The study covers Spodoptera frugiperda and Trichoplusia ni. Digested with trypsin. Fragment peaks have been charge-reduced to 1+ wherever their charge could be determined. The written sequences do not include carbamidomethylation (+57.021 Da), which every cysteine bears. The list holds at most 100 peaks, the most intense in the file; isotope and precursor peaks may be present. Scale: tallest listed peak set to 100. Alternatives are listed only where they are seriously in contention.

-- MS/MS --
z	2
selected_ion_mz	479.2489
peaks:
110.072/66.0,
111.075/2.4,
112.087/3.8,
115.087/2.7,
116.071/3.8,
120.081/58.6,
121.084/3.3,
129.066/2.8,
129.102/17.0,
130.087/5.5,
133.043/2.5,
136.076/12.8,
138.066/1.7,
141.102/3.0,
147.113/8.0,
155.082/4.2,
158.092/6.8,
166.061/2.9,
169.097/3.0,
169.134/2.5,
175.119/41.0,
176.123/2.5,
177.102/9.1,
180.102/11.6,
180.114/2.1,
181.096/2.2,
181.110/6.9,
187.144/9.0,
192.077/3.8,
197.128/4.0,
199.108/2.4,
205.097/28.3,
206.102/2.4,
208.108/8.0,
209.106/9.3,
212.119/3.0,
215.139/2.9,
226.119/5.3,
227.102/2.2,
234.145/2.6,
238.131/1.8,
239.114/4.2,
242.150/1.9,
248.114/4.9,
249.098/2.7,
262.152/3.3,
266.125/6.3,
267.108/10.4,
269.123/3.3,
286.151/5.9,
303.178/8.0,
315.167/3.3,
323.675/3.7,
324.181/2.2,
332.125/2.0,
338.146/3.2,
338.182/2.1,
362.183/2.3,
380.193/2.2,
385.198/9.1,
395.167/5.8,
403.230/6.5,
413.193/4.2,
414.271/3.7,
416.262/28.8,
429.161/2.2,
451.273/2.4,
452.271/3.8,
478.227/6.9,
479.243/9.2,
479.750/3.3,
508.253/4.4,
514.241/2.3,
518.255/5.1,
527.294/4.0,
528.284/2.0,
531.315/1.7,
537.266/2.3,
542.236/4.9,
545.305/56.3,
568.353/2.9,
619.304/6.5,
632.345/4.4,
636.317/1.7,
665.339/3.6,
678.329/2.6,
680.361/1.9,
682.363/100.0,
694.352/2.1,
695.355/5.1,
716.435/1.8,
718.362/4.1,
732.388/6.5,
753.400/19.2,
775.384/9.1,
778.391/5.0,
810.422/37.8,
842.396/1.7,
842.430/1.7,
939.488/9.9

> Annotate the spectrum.
- Imm-H, 110.072
- Imm-H isotope, 111.075
- Imm-R-NH3, 112.087
- Imm-F, 120.081
- Imm-F isotope, 121.084
- GA internal, 129.066
- y1-NH3, 158.092
- y1, 175.119
- y1 isotope, 176.123
- a2, 177.102
- AH-CO internal, 181.110
- b2, 205.097
- b2 isotope, 206.102
- AH internal, 209.106
- HE-CO internal, 239.114
- IQ internal, 242.150
- HE-H2O internal, 249.098
- GAH internal, 266.125
- HE internal, 267.108
- y2-NH3, 286.151
- y2, 303.178
- AHE internal, 338.146
- HEI-H2O internal, 362.183
- HEI internal, 380.193
- a4, 385.198
- GAHE internal, 395.167
- b4, 413.193
- y3, 416.262
- HEIQ internal, 508.253
- a5, 514.241
- y4-H2O, 527.294
- b5, 542.236
- y4, 545.305
- y5-NH3, 665.339
- y5, 682.363
- y6, 753.400
- y7, 810.422

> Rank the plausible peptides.
FGAHEIQR
Chance of being right: 99%

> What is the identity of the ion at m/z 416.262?
The signal at m/z 416.262 corresponds to y3, namely the last 3 residues (IQR), charge 1+.